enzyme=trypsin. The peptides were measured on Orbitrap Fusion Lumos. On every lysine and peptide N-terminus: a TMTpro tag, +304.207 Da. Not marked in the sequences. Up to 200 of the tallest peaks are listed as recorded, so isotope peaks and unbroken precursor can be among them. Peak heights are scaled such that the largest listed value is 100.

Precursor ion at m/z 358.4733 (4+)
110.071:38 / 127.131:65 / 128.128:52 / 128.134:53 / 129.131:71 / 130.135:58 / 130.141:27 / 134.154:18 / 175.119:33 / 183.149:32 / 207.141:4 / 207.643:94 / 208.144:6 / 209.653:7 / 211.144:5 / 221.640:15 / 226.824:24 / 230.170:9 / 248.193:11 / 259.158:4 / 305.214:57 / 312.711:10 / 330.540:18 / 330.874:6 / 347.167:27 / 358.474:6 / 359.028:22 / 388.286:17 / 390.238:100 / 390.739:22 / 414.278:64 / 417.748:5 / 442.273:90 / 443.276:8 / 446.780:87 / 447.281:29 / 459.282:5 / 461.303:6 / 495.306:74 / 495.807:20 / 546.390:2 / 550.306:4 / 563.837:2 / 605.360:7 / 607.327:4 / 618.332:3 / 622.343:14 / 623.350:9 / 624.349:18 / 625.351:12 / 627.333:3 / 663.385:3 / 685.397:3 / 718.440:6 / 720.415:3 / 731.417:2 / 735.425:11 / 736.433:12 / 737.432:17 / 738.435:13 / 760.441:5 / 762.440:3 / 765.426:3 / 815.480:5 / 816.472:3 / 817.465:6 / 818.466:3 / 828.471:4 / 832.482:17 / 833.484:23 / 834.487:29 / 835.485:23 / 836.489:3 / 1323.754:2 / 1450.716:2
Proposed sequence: HPLKGDR
Confidence: 98%
PTMs: only the fixed ones | Theoretical neutral mass: 1429.8651 Da | Cleavages seen: 5 of 6 | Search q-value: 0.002 | Measured neutral mass: 1429.864 Da | Order taken from the database: G5-D6
Peak assignments: 110.071 (immonium H), 127.131 (reporter), 128.128 (reporter), 128.134 (reporter), 129.131 (reporter), 130.135 (reporter), 130.141 (reporter), 134.154 (reporter), 175.119 (y1), 183.149 (internal PL-CO), 211.144 (internal PL), 221.640 (b1++), 305.214 (tag ion), 330.540 (y6+++), 330.874 (y6+++ 13C), 347.167 (y3), 358.474 (p++++), 390.238 (y4++), 390.739 (y4++ 13C), 414.278 (a1), 442.273 (b1), 443.276 (b1 13C), 446.780 (y5++), 447.281 (y5++ 13C), 495.306 (y6++), 495.807 (y6++ 13C), 546.390 (internal LK), 605.360 (internal KGD), 718.440 (internal LKGD), 762.440 (y4-NH3)